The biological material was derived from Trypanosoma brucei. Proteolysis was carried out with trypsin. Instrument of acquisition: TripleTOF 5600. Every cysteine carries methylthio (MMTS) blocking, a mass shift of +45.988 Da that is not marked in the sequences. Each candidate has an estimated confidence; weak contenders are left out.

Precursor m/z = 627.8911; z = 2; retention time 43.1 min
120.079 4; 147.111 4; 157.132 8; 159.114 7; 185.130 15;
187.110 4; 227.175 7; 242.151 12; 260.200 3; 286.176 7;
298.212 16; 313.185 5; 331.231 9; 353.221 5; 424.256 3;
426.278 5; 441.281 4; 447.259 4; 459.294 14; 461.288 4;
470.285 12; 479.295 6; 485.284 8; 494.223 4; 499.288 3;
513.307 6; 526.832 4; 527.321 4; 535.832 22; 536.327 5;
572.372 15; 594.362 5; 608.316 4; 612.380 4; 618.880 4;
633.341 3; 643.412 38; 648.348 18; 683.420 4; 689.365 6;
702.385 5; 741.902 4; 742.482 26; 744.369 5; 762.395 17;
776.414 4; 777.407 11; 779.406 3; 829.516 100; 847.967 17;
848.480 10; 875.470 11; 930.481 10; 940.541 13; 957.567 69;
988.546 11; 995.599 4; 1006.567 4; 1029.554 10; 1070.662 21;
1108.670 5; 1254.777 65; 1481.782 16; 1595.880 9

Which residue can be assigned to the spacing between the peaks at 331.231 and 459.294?
The interval measures 128.063 and matches glutamine (Q), residue mass 128.059.

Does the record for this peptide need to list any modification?
No, none.

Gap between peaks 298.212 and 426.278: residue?
A gap of 128.066 fits glutamine (Q), residue mass 128.059.

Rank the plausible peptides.
ALIQSVALQALK, probability 99%

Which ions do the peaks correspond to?
y1 = 147.111, a2 = 157.132, int SV-CO = 159.114, b2 = 185.130, int SV = 187.110, int LI = 227.175, int IQ = 242.151, y2 = 260.200, b3 = 298.212, int ALQ = 313.185, y3 = 331.231, b4 = 426.278, y4-H2O = 441.281, y4 = 459.294, y9-H2O++ = 470.285, y9++ = 479.295, b5 = 513.307, y10-H2O++ = 526.832, y10-NH3++ = 527.321, y10++ = 535.832, y10++ isotope = 536.327, y5 = 572.372, b6-H2O = 594.362, b6 = 612.380, precursor-H2O++ = 618.880, y6 = 643.412, b7 = 683.420, y7 = 742.482, y8 = 829.516, y9-NH3 = 940.541, y9 = 957.567, b10 = 995.599, y10 = 1070.662, b11 = 1108.670, precursor = 1254.777

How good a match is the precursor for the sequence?
The mass error is -2.4 ppm, as the calculated m/z is 627.8926.

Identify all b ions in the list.
b2, b3, b4, b5, b6, b7, b10 and b11.